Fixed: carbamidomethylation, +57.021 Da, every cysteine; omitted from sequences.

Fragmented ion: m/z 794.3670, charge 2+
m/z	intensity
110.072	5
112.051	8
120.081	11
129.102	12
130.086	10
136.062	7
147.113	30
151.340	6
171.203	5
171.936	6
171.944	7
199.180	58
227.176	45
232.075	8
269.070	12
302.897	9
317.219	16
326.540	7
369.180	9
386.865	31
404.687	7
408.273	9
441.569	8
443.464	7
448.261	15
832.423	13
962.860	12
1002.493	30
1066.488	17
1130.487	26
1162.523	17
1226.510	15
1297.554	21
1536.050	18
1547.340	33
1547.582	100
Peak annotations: 147.113 is y1, 317.219 is y3, 448.261 is y4, 1130.487 is y10, 227.176 is b2, 129.102 is y1-H2O, 130.086 is y1-NH3, 832.423 is y8-CH4SO, 1066.488 is y10-CH4SO, 1297.554 is y12-CH4SO, 199.180 is a2
Sequences that fit:
1. LIACSM[+15.9949]SM[+15.9949]DVMGIK: 0.85
Modified residues: oxidation on M6 and oxidation on M8
Precursor error: +1.1 ppm
Matched intensity: 40%
Bonds covered: 5 of 13
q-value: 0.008
Observed mass: 1586.719 Da

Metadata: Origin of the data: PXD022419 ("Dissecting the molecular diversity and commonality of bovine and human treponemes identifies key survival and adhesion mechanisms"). The sample: organism: Treponema phagedenis; material: cell pellet. For digestion, trypsin was used. Measured on Q Exactive.